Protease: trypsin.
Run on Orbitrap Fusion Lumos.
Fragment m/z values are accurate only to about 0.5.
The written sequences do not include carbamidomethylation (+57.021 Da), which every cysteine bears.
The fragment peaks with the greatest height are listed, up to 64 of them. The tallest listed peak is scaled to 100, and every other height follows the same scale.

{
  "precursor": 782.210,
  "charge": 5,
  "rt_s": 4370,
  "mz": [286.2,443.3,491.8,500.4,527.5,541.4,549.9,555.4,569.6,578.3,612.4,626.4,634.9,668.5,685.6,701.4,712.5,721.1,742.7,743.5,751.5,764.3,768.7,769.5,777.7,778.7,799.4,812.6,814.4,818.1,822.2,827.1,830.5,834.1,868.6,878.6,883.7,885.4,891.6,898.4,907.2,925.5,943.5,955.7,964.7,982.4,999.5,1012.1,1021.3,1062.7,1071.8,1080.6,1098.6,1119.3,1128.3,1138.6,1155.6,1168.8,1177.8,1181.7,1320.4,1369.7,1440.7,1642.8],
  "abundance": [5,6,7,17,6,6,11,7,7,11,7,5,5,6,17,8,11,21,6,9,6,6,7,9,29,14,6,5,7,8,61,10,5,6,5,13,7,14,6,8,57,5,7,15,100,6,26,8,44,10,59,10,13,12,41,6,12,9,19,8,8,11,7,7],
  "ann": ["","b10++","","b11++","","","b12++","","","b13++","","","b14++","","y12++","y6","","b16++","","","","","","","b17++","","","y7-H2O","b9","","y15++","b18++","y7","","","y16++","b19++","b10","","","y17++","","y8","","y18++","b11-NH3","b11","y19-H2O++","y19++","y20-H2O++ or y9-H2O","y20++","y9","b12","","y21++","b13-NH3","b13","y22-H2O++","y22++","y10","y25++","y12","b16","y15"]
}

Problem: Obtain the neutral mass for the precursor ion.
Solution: With 1.00728 as the proton mass, (m/z − 1.00728) × 5 = 3906.014 Da.

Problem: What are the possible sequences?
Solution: LSDGGKAANANVGIGDIVLTIDGISADGMTHLEAQNKIK 99%

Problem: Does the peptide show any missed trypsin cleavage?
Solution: Cleavage did not occur after K6 and K37; the total is 2.

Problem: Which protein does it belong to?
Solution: PDZ and LIM domain protein 5 isoform X1 (PDLIM5, A0ABM5GK33), residues 33 to 71.

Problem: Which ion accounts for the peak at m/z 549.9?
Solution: m/z 549.9 represents b12++, namely the first 12 residues (LSDGGKAANANV), charge 2+.

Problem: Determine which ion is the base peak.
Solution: The peak at m/z 964.7 is the ion y18++, which here means the last 18 residues (DGISADGMTHLEAQNKIK), charge 2+.